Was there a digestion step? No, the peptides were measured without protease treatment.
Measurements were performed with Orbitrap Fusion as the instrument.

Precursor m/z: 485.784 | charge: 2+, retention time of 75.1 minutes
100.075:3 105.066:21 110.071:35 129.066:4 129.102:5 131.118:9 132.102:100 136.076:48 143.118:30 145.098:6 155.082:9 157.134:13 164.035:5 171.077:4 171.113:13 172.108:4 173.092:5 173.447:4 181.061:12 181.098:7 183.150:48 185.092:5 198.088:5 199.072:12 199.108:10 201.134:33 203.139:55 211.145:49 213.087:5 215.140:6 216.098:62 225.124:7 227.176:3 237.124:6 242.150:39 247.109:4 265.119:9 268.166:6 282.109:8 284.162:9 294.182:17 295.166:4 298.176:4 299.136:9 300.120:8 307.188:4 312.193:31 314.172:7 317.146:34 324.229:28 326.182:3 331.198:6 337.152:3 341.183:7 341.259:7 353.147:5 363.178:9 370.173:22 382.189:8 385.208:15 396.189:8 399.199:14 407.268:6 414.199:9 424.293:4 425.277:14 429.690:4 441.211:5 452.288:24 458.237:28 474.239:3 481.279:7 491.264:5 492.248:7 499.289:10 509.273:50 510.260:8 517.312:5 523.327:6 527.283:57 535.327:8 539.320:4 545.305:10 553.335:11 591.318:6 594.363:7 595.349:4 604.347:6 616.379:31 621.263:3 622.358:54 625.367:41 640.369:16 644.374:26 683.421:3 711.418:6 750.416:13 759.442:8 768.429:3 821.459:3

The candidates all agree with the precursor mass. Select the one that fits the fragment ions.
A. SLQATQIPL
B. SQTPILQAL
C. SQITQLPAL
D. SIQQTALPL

Candidate B: SQTPILQAL. b and y ions matched in the spectrum: 1 for A, 9 for B, 4 for C and 1 for D.

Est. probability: 99%
Assignments: 132.102 [y1] | 216.098 [b2] | 527.283 [b5] | 203.139 [y2] | 622.358 [b6-18] | 509.273 [b5-18] | 317.146 [b3] | 312.193 [TPI internal] | 324.229 [PIL internal] | 452.288 [PILQ internal] | 294.182 [TPI-18 internal] | 640.369 [b6] | 425.277 [TPIL internal] | 750.416 [b7-18] | 199.072 [b2-17] | 499.289 [a5] | 299.136 [b3-18] | 414.199 [b4] | 396.189 [b4-18] | 300.120 [b3-17] | 510.260 [b5-17] | 314.172 [y3-17] | 523.327 [PILQA internal] | 331.198 [y3] | 198.088 [b2-18] | 768.429 [b7] | 821.459 [b8-18]